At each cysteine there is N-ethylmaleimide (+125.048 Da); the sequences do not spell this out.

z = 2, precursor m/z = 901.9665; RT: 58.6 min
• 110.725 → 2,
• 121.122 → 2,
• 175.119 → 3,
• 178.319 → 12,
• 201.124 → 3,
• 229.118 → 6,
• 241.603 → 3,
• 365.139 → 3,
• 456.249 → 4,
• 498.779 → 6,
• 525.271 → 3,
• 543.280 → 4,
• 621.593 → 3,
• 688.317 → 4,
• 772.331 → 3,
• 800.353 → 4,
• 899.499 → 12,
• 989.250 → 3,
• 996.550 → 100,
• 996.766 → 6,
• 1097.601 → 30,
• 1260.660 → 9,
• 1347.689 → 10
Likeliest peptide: DIINSYTPPPQTSLTR
Chance of being right: 0.90
Peak assignments:
* 175.12 = y1 +R
* 899.50 = y8
* 996.55 = y9 +P
* 498.78 = y9++
* 1097.60 = y10 +T
* 1260.66 = y11 +Y
* 1347.69 = y12 +S
* 229.12 = b2 +DI
* 456.25 = b4 +IN
* 543.28 = b5 +S
* 525.27 = b5-H2O
* 201.12 = a2

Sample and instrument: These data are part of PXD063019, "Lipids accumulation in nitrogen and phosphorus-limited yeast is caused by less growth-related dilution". The study's record names Yarrowia lipolytica and Rhodotorula toruloides. Enzymatic digestion was performed using trypsin. The spectra were recorded with HCD fragmentation.